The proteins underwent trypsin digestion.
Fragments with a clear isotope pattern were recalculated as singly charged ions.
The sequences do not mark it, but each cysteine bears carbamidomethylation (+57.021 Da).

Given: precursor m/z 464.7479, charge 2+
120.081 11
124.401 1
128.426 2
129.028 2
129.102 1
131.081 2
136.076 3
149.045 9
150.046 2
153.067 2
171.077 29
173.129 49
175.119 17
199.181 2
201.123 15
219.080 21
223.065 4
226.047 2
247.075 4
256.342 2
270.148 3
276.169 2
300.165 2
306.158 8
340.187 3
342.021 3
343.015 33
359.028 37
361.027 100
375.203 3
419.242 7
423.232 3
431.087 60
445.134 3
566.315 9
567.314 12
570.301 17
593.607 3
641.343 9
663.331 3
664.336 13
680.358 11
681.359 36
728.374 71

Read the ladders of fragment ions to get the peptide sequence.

Given a precursor m/z of 464.7479 and a charge of 2+, the neutral mass equals 927.481 Da.

y ions: C-terminus first, starting mass water plus a proton (19.018):
y1 175.119: +156.101 = R
y2 276.169: +101.050 = T
y3 423.232: +147.063 = F
y4 570.301: +147.069 = F
y5 641.343: +71.042 = A
y6 728.374: +87.031 = S
From: last y ion; to: whole peptide (MH+); difference: 200.11 = a gap consistent with L/I + S, or T + V

That gives {200.11}SAFFTR; these steps do not settle the rest.

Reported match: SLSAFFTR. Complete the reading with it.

SL weighs 200.116, for the gap of 200.11.
The whole peptide comes to 927.481 Da, against 927.481 measured.

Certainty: confident, 99%
Annotated peaks: 120.08 imm(F); 173.13 a2; 175.12 y1; 201.12 b2; 270.15 b3-H2O; 276.17 y2; 423.23 y3; 570.30 y4; 641.34 y5; 728.37 y6